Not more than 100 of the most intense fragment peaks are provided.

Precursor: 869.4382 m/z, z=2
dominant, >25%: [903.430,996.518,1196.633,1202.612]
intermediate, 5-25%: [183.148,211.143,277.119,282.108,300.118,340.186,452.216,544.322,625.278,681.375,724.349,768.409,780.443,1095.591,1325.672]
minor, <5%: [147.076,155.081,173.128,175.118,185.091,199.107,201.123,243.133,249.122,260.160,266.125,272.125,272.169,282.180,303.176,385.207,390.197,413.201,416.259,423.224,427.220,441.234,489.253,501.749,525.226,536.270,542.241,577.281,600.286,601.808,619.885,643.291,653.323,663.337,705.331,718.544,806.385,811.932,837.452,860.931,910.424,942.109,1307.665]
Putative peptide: DSPIETVESVHQIQR
Estimated probability: 99%
Competing matches: -
Modified residues: none | Monoisotopic mass: 1736.8693 Da | Explained intensity: 58% | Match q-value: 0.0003 | Source protein: Tetratricopeptide repeat (TPR)-like superfamily protein (At5g20190, F4K464) | Location: 22-36 | Species: Arabidopsis thaliana | Measured neutral mass: 1736.862 Da | Order taken from the database: E8-S9
Peaks accounted for:
173.128,internal TV-28
175.118,y1
183.148,internal PI-28
185.091,internal SP
201.123,internal TV
211.143,internal PI
243.133,internal IE
266.125,internal HQ
272.125,a3
282.108,b3-18
300.118,b3
303.176,y2
340.186,internal PIE
385.207,a4
413.201,b4
416.259,y3
427.220,internal SPIE
441.234,internal PIET
542.241,b5
544.322,y4
625.278,b6-18
643.291,b6
663.337,y11^2
681.375,y5
724.349,b7-18
768.409,y13^2
780.443,y6
811.932,y14^2
860.931,precursor-17^2
996.518,y8
1095.591,y9
1196.633,y10
1307.665,y11-18
1325.672,y11

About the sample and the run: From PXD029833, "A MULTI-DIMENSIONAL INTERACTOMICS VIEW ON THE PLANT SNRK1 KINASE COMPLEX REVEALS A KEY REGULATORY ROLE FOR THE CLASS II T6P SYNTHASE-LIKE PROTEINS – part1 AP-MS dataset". Species: Arabidopsis thaliana. Peptides were produced with trypsin as the protease.